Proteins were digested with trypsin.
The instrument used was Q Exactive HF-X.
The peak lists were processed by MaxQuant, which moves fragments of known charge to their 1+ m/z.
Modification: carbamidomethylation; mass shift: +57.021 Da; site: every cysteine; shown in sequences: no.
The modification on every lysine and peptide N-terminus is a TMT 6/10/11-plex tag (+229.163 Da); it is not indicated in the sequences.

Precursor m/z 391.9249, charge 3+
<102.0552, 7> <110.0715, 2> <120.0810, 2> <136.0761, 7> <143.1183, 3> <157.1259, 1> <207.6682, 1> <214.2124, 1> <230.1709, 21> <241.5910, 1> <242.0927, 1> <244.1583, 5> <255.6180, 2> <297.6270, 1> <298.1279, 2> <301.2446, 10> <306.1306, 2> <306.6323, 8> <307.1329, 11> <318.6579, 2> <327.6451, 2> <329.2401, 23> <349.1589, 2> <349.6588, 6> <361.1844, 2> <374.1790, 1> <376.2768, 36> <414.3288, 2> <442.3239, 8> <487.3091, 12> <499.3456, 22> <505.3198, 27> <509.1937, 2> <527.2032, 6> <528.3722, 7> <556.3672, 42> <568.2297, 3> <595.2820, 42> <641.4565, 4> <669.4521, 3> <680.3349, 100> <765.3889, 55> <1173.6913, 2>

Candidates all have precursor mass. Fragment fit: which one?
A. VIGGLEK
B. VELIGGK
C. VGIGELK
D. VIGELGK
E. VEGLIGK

Option A, VIGGLEK.

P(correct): 99%
Marked peaks: b4 = 556.3672 | y1 = 376.2768 | y2 = 505.3198 | b1 = 329.2401 | b3 = 499.3456 | cleaved tag = 230.1709 | y2-H2O = 487.3091 | a1 = 301.2446 | b2 = 442.3239 | a4 = 528.3722 | imm(E) = 102.0552 | y2-H2O++ = 244.1583 | a5 = 641.4565 | b5 = 669.4521 | a2 = 414.3288